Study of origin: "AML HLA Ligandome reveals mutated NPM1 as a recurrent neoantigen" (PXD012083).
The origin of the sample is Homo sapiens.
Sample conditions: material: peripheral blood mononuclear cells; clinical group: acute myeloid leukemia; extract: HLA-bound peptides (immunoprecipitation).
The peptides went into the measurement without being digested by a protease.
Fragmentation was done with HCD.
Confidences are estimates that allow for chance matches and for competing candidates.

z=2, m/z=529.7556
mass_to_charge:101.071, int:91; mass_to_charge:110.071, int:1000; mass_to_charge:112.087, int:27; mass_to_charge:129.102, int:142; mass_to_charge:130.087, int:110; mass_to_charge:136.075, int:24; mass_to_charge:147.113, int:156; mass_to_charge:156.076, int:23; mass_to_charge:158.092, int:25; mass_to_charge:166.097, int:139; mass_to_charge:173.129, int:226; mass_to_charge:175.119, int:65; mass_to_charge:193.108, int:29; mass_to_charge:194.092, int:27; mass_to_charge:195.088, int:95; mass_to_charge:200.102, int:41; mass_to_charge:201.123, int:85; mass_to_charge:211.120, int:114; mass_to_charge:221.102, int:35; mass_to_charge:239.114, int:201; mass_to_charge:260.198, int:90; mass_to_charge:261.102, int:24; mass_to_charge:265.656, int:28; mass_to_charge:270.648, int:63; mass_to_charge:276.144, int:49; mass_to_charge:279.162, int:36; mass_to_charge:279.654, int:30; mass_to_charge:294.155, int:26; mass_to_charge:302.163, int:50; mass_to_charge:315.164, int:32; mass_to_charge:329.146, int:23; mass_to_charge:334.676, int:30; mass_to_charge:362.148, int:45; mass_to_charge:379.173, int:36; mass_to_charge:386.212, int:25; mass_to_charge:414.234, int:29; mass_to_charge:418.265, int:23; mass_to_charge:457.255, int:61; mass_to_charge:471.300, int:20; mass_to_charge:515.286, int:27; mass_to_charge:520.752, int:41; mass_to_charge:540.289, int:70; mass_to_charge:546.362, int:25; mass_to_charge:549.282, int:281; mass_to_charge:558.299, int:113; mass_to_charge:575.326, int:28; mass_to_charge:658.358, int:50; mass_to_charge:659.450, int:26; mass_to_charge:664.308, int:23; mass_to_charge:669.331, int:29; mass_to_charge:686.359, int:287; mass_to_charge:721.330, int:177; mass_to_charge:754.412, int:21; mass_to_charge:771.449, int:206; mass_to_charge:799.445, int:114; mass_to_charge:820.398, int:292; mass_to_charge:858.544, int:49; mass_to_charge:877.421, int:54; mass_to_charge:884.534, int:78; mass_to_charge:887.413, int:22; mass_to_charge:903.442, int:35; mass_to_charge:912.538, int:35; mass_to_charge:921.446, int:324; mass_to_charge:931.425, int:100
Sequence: HTVGDGLTCR
Est. probability: 0.99
Modified residues: none | Bond coverage: 7 of 9 | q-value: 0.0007 | Protein match: Stabilin-1 (STAB1, Q9NY15) | Protein positions: 1573-1582 | Taxon: Homo sapiens | Precursor neutral mass: 1057.497 Da
Peak annotations: 175.119 (y(1)), 379.173 (y(3)), 549.282 (y(5)), 664.308 (y(6)), 721.330 (y(7)), 820.398 (y(8)), 921.446 (y(9)), 239.114 (b(2)), 158.092 (y(1)-NH3), 261.102 (y(2)-NH3), 362.148 (y(3)-NH3), 903.442 (y(9)-H2O), 221.102 (b(2)-H2O), 211.120 (a(2)), 520.752 (parent-H2O 2+), 173.129 (int(TV-CO)), 201.123 (int(TV)), 329.146 (int(VGDG)), 110.071 (immonium H), 112.087 (immonium R-NH3)